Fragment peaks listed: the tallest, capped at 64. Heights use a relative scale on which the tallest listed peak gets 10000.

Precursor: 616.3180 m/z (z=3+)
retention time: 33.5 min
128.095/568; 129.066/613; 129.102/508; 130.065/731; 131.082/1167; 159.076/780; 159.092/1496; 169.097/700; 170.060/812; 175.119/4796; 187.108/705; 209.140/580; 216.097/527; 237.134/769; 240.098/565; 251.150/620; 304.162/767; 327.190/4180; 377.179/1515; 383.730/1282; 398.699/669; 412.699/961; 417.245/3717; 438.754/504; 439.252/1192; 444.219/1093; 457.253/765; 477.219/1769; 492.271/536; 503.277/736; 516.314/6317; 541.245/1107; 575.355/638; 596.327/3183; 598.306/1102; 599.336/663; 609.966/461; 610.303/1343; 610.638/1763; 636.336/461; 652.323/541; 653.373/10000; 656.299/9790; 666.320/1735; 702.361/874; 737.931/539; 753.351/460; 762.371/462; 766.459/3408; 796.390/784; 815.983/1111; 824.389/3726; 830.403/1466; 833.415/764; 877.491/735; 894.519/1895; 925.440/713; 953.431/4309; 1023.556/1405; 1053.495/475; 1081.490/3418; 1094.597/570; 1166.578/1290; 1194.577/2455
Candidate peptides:
1. SAERPDPAEQLHVLER	high
Precursor error: -0.6 ppm; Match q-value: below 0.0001; Protein's organism: Frankia alni; Observed mass: 1845.932 Da; Stretches of unproven order: S1-A2, E3-R4, P5-D6
Labelled peaks: 131.082 a2; 159.076 b2; 169.097 internal PA; 175.119 y1; 209.140 internal HV-CO; 237.134 internal HV; 251.150 internal LH; 304.162 y2; 327.190 y5++; 377.179 b7++; 383.730 y6++; 412.699 b8++; 417.245 y3; 438.754 y7-H2O++; 439.252 y7-NH3++; 444.219 b4; 477.219 b9++; 503.277 y8-H2O++; 516.314 y4; 541.245 b10++; 596.327 y10++; 610.638 prec-NH3+++; 653.373 y5; 656.299 b6; 666.320 b12++; 702.361 y12++; 753.351 b7; 766.459 y6; 796.390 a8; 824.389 b8; 877.491 y7-NH3; 894.519 y7; 925.440 a9; 953.431 b9; 1023.556 y8; 1053.495 a10; 1081.490 b10; 1094.597 y9; 1166.578 a11; 1194.577 b11

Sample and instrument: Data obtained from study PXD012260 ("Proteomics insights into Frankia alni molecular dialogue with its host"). Source organism: Frankia alni ACN14a. Conditions of this sample: strain: ACN14a. Cleavage enzyme: trypsin. Instrument: Q Exactive.